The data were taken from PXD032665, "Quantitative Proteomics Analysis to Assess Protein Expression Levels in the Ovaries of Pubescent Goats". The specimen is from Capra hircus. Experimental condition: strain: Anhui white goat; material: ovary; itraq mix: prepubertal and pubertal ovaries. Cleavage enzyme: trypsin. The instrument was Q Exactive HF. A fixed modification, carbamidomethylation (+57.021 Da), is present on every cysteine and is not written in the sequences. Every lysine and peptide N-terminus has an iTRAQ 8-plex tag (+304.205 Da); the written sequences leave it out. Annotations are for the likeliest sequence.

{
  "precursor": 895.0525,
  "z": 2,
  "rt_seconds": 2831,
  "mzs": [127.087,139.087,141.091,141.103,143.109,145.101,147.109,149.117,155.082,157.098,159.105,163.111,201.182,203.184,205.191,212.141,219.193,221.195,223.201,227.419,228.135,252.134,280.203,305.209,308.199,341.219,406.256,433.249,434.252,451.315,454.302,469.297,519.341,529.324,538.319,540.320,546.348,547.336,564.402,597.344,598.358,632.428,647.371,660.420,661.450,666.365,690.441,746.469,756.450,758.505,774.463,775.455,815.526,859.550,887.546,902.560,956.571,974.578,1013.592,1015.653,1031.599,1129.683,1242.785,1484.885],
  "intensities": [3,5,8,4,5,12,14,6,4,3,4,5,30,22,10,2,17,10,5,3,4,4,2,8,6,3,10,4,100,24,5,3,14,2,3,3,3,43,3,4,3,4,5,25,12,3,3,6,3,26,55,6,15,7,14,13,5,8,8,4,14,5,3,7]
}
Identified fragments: 451.32 -> y1, 564.40 -> y2, 661.45 -> y3, 758.51 -> y4, 815.53 -> y5, 902.56 -> y6, 1129.68 -> y8, 434.25 -> b1, 547.34 -> b2, 660.42 -> b3, 774.46 -> b4, 887.55 -> b5, 974.58 -> b6, 1031.60 -> b7, 529.32 -> b2-H2O, 756.45 -> b4-H2O, 956.57 -> b6-H2O, 1013.59 -> b7-H2O, 406.26 -> a1, 519.34 -> a2, 632.43 -> a3, 746.47 -> a4, 859.55 -> a5, 127.09 -> GP-CO internal, 155.08 -> GP internal, 228.14 -> LN internal, 252.13 -> GPP internal, 341.22 -> ILN internal, 454.30 -> ILNI internal, 305.21 -> cleaved tag
Ranking:
* EILNISGPPLK (0.99)
Molecular formula: C68[13C]14H141N19[15N]2O22 | Precursor mass error: -3.7 ppm | Explained intensity: 66% | Order taken from the database: none